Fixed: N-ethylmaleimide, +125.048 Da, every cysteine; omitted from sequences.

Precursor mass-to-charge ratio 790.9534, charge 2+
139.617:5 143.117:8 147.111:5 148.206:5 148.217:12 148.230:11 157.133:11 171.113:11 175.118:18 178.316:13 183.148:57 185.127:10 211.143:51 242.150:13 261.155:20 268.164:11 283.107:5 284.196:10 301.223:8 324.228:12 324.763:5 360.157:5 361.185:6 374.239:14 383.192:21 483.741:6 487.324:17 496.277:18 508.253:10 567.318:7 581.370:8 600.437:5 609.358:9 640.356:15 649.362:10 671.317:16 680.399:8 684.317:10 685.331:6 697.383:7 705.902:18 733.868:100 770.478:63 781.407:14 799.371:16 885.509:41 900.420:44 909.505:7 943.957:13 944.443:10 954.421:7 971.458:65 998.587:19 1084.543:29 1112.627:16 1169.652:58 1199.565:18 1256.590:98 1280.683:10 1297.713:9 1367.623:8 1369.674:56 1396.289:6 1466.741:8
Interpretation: VALQGNLDPSVLLGGK
Confidence: high, 99%
Competing matches: none
Modified residues: none; Mass error: -0.7 ppm; Cleavages seen: 11 of 15; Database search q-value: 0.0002; Observed mass: 1579.892 Da
Peak labels: 143.117 is a2; 147.111 is y1; 171.113 is b2; 261.155 is y3; 284.196 is b3; 374.239 is y4; 487.324 is y5; 640.356 is y13-H2O++; 649.362 is y13++; 697.383 is y14-NH3++; 705.902 is y14++; 770.478 is y8; 885.509 is y9; 998.587 is y10; 1112.627 is y11; 1169.652 is y12; 1280.683 is y13-NH3; 1297.713 is y13
Likely interfering peptide: LPIGDLATQYFADR (2+), giving 175.118 is y1; 211.143 is b2; 324.228 is b3; 361.185 is y3; 496.277 is b5; 508.253 is y4; 609.358 is b6; 671.317 is y5; 680.399 is b7; 799.371 is y6; 900.420 is y7; 909.505 is b9; 971.458 is y8; 1084.543 is y9; 1199.565 is y10; 1256.590 is y11; 1369.674 is y12

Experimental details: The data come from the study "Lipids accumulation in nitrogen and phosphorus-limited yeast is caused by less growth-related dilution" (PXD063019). Organisms in this study: Yarrowia lipolytica and Rhodotorula toruloides. Recorded for this sample: strain: IFO0880; material: cells; method: label-free data-dependent acquisition, Orbitrap Fusion Lumos. Digested with trypsin. Fragmented by HCD.